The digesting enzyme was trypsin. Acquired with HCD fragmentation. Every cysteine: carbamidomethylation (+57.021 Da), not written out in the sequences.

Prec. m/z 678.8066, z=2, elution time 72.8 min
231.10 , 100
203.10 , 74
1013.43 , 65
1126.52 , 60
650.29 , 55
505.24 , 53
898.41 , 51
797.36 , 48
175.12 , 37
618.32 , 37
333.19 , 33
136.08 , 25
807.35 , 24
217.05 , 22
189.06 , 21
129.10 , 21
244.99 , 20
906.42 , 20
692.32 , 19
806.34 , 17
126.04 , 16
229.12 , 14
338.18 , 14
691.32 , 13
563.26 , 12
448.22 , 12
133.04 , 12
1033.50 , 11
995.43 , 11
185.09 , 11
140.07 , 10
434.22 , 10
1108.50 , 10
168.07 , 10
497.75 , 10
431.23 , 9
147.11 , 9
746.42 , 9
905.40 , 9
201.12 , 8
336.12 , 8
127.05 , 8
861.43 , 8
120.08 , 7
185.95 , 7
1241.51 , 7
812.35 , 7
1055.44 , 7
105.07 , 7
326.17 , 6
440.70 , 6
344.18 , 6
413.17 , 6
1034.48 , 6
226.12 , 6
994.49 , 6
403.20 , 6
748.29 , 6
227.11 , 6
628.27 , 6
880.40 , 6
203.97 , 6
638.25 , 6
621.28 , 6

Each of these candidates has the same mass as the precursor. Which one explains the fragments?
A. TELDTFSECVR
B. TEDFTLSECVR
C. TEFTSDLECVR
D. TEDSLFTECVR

(A)
Matching the b and y ions to the spectrum gives 10 for A, 6 for B, 5 for C and 5 for D.

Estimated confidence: 0.99
Peaks accounted for: 120.08 -> F immonium; 133.04 -> C(cam) immonium; 175.12 -> y1; 201.12 -> int(LD-28); 203.10 -> a2; 229.12 -> int(LD); 231.10 -> b2; 326.17 -> b3-18; 344.18 -> b3; 434.22 -> y3; 440.70 -> y7-18^2; 563.26 -> y4; 650.29 -> y5; 797.36 -> y6; 880.40 -> y7-18; 898.41 -> y7; 995.43 -> y8-18; 1013.43 -> y8; 1108.50 -> y9-18; 1126.52 -> y9